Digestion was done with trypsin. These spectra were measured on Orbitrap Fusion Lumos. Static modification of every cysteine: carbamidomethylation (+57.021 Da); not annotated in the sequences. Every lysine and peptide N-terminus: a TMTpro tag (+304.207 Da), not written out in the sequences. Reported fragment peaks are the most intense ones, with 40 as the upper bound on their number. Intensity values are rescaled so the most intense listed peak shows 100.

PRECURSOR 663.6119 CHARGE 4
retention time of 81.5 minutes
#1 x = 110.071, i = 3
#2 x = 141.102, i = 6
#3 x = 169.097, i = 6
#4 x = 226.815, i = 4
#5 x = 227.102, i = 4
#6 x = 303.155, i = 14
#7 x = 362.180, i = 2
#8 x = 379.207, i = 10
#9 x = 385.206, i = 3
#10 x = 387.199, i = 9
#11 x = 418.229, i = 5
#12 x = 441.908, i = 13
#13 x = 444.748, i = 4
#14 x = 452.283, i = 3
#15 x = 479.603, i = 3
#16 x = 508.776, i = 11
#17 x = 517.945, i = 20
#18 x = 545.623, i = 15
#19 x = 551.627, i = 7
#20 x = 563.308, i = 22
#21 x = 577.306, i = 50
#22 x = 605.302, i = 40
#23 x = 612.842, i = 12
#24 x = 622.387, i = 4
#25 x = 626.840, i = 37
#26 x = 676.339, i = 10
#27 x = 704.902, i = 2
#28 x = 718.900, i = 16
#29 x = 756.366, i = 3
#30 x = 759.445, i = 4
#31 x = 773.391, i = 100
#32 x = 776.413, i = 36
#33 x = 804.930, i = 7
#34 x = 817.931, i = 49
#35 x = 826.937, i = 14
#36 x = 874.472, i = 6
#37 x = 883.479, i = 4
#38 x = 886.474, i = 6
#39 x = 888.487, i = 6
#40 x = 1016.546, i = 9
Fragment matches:
y3 379.207
y5 605.302
y5^2 303.155
y6 676.339
y7 773.391
y7^2 387.199
y8 886.474
b1 452.283
b3 622.387
b4 759.445
b5 888.487
b5^2 444.748
b6 1016.546
b6^2 508.776
b7^2 577.306
b7^3 385.206
b8^2 626.840
b8^3 418.229
b9^3 441.908
b10^2 718.900
b10^3 479.603
b11^2 776.413
b11^3 517.945
b12^2 826.937
b12^3 551.627
b13^2 883.479
y3-NH3 362.180
y7-NH3 756.366
b12-H2O^2 817.931
b13-H2O^2 874.472
internal-PA-CO 141.102
internal-PA 169.097
internal-PE 227.102
immonium H 110.071
Peptide call: FIGHEQHVALDTLLPAPEFGR
Chance of being right: 99%
Mods: only the fixed ones | Elemental formula: C116[13C]7H188N30[15N]2O33 | Theoretical neutral mass: 2650.4192 Da | Precursor mass error: -0.3 ppm | Explained intensity: 89% | Bonds covered: 16 of 20 | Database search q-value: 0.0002 | Precursor neutral mass: 2650.418 Da | Order not shown by the fragments: I2-G3, P17-E18, F19-R21